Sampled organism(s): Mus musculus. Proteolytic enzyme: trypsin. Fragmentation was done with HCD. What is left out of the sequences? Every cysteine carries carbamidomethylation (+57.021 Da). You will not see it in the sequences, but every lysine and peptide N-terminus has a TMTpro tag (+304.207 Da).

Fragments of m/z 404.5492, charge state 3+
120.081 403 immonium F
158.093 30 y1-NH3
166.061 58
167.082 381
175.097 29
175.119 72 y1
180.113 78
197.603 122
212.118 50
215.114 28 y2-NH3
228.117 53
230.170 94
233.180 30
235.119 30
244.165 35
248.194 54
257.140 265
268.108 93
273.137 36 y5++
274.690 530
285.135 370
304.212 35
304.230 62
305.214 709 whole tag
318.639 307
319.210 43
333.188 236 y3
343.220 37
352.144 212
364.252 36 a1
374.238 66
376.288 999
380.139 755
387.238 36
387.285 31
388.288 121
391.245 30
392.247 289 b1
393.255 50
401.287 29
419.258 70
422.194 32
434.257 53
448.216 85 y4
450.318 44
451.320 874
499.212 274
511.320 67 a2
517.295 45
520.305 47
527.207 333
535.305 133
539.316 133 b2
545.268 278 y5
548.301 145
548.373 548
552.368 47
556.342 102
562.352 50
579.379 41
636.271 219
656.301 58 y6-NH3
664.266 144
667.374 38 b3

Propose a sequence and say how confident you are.
SFQPDTGR
Probability correct: 98%